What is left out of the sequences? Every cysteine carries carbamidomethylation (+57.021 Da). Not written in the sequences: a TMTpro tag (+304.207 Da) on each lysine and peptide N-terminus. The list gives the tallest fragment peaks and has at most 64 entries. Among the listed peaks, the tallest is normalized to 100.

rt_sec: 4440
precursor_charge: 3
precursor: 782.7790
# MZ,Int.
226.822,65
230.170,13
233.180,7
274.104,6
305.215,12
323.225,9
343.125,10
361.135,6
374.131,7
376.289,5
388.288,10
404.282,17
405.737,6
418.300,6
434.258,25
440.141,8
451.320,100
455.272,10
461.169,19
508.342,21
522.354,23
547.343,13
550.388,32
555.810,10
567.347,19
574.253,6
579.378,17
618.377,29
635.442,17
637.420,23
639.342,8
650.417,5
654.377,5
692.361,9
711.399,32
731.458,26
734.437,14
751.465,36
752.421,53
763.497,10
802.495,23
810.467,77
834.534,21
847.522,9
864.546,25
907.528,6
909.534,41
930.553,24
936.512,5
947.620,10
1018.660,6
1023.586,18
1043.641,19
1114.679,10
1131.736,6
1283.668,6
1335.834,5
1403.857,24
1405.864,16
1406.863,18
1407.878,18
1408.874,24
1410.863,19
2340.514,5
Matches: {"VYSGVVNSGDTVLNSVK": "99%"}
Chemical formula: C91[13C]14H174N22[15N]4O33; Monoisotopic mass: 2345.3088 Da; Share of listed intensity explained: 41%; Backbone bonds with an ion: 12 of 16; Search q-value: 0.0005; Residues whose order the peaks leave open: S8-V12
Fragment assignments: internal GDT at 274.104 | intact tag at 305.215 | internal SGDT at 361.135 | internal NSGD at 374.131 | a1 at 376.289 | b1 at 404.282 | y1 at 451.320 | y2 at 550.388 | b2 at 567.347 | y3 at 637.420 | b3 at 654.377 | b4 at 711.399 | y4-NH3 at 734.437 | y4 at 751.465 | b5 at 810.467 | y5-NH3 at 847.522 | y5 at 864.546 | b6 at 909.534 | b7 at 1023.586
Probable second peptide in the scan: ELALAQIAK [z=2] - y2 at 522.354 | b2 at 547.343 | b3 at 618.377 | y3 at 635.442 | b4 at 731.458 | y4 at 763.497 | b5 at 802.495 | y5 at 834.534 | b6 at 930.553 | y6 at 947.620 | y7 at 1018.660 | b7 at 1043.641 | b8 at 1114.679 | y8 at 1131.736

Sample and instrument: Cleavage enzyme: trypsin. Instrument used: Orbitrap Fusion Lumos.